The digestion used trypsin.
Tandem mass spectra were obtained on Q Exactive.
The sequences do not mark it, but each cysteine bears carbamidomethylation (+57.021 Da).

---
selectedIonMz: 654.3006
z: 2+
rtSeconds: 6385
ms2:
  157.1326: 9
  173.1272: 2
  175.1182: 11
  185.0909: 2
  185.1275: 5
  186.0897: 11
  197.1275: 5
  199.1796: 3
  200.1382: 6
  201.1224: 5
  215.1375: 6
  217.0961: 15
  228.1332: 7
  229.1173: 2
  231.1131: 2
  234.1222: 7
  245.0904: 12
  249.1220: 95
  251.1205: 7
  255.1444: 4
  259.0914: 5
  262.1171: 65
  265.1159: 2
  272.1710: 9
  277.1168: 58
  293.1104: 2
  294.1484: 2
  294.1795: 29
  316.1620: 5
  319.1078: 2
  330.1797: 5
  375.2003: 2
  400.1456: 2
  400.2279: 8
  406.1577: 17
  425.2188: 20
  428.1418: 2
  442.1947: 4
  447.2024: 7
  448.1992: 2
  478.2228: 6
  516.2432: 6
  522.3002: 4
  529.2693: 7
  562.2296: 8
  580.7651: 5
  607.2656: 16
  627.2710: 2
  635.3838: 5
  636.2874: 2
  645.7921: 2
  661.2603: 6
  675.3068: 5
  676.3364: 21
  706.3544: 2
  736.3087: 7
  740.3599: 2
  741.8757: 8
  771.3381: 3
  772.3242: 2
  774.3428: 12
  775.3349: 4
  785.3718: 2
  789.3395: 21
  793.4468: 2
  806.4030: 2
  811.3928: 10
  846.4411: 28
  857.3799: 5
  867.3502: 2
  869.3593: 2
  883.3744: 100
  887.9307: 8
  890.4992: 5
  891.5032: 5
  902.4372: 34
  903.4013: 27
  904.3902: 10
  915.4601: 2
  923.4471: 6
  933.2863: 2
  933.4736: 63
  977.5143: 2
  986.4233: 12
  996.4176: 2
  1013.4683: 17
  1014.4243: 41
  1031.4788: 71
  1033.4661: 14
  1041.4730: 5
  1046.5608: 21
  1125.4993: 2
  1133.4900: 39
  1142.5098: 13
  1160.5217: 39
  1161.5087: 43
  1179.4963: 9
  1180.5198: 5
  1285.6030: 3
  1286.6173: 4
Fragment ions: 249.1220 a2 | 277.1168 b2 | 294.1795 y2 | 406.1577 b3 | 516.2432 y8++ | 580.7651 y9++ | 675.3068 y5 | 771.3381 y6-H2O | 772.3242 y6-NH3 | 902.4372 y7 | 986.4233 a8 | 1013.4683 y8-H2O | 1014.4243 b8 | 1031.4788 y8 | 1142.5098 y9-H2O | 1160.5217 y9
Assignment: FEELNMDLFK with a sodium ion in place of a proton (+21.982 Da) (unlocalised) (90%)
Measured neutral mass: 1306.587 Da